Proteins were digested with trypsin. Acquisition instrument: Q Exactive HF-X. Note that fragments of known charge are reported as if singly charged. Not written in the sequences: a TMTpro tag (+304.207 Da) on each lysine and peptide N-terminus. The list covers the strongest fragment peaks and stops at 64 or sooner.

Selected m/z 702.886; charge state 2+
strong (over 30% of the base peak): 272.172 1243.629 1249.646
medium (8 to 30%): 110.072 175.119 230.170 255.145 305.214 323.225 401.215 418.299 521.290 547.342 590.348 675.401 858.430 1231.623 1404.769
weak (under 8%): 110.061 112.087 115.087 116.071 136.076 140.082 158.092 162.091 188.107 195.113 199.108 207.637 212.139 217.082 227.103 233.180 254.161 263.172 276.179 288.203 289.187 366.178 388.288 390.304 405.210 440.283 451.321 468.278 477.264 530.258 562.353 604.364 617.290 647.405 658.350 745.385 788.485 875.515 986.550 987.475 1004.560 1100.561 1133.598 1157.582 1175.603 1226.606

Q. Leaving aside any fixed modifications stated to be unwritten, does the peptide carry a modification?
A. Modifications to report: none.

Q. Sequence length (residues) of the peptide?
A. 10 amino acid residues.

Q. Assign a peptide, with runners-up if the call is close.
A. LEGALSEEPR
Estimated probability: 99%
Could also be: none

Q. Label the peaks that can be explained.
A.
y1	175.119
y2	272.172
y3	401.215
y4	530.258
y5	617.290
y8	858.430
y9	987.475
b1	418.299
b2	547.342
b3	604.364
b4	675.401
b5	788.485
b6	875.515
b7	1004.560
b8	1133.598
y1-NH3	158.092
y2-H2O	254.161
y2-NH3	255.145
b7-H2O	986.550
a1	390.304
a4	647.405
parent	1404.769
internal EP-CO	199.108
internal SE	217.082
internal EP	227.103
imm. R-NH3	112.087
intact tag	305.214